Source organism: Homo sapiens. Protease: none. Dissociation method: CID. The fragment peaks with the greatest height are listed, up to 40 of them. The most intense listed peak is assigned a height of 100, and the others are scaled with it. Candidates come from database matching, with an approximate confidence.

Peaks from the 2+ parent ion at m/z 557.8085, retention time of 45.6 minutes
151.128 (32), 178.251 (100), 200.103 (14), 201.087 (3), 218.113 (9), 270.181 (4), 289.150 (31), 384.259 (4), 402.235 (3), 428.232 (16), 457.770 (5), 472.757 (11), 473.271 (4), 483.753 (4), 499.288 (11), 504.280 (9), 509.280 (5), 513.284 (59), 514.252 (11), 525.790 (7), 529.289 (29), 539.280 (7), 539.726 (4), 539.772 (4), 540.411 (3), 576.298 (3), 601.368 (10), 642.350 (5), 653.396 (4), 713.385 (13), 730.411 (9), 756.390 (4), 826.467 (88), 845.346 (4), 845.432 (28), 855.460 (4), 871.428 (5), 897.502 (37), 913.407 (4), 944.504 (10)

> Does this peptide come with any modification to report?
None to report.

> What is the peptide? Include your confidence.
GLVDEKALAQA, probability 0.99

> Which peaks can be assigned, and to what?
200.103 [y2-18], 201.087 [y2-17], 218.113 [y2], 270.181 [b3], 289.150 [y3], 384.259 [int KALA], 402.235 [y4], 472.757 [y9(2+)], 473.271 [y5], 504.280 [b10-18(2+)], 513.284 [b10(2+)], 514.252 [b5], 601.368 [y6], 642.350 [b6], 713.385 [b7], 730.411 [y7], 826.467 [b8], 845.432 [y8], 897.502 [b9], 944.504 [y9]

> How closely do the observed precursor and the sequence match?
m/z calculated: 557.8088. Resulting error: -0.5 ppm.